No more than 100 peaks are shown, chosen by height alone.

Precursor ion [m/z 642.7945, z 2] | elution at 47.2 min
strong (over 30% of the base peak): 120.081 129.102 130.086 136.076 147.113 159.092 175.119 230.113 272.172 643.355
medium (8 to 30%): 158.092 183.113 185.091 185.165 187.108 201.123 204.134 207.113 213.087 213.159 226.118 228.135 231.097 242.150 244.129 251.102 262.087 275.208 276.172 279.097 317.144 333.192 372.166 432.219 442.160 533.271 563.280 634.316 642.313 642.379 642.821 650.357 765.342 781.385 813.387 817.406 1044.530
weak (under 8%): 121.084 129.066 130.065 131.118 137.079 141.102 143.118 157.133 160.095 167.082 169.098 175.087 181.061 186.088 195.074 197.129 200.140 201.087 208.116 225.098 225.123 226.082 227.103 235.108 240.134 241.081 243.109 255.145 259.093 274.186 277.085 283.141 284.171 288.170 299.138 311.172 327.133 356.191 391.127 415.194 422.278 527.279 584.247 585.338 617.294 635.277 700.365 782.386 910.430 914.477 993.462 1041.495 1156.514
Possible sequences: {"INM[Oxidation]EFTTGGNGK": 0.90}
Modified residues: oxidation on M3 | Molecular formula: C53H85N15O20S | Theoretical neutral mass: 1283.5816 Da | Intensity explained: 27% | Source protein: Lipoprotein (TDE_0139, Q73RF0) | Residues: 437-448 | Order not shown by the fragments: I1-N2, G8-N10
Identified fragments: Imm-F at 120.081, Imm-F M+1 at 121.084, y1-18 at 129.102, y1-17 at 130.086, y1 at 147.113, y2-17 at 187.108, a2 at 200.140, y2 at 204.134, b2 at 228.135, b3-64 at 311.172, y5-17 at 415.194, y5 at 432.219, y6 at 533.271, y7-17 at 617.294, y7 at 634.316, y8 at 781.385, y8 M+1 at 782.386, y9 at 910.430, y10-64 at 993.462

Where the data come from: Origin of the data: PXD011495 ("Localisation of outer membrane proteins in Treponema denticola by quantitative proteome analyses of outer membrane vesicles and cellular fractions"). Sample organism: Treponema denticola ATCC 35405. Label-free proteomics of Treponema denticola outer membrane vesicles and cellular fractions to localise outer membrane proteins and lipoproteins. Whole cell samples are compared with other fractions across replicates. Enzyme used for proteolysis: trypsin. Source instrument: Q Exactive.